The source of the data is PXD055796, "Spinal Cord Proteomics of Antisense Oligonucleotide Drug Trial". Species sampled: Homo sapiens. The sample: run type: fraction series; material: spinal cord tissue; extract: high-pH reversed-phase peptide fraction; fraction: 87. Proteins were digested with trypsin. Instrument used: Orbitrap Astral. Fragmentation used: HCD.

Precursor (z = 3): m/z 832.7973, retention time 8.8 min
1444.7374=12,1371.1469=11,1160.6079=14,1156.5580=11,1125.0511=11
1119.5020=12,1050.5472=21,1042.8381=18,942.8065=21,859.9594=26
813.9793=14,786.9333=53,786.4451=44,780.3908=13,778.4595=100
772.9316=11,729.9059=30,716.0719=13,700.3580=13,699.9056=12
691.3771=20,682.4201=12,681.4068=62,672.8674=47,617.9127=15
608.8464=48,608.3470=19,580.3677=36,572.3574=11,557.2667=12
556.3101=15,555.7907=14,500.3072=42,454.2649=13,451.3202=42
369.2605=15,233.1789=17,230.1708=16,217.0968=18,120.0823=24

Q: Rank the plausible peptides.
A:
- (tmtpro)-K(tmtpro)FDTDELNFPTEK(tmtpro) - very strong, 99%

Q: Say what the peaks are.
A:
- 451.3202: y1
- 580.3677: y2
- 681.4068: y3
- 778.4595: y4
- 369.2605: b1^2+
- 500.3072: b3^2+
- 608.3470: b5^2+
- 672.8674: b6^2+
- 859.9594: b9^2+
- 454.2649: y5-18^2+
- 120.0823: imm. F

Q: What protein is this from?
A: Sodium/potassium-transporting ATPase subunit alpha-2 (ATP1A2, P50993), residues 567 to 579.

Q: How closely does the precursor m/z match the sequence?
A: The m/z should be 832.7983 in theory, so the error is -1.1 ppm.

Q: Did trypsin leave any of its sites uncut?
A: The number of missed sites is 1: after K1.

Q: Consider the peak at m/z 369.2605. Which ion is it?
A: The peak at m/z 369.2605 belongs to b1^2+, i.e. the first residue (K), charge 2+.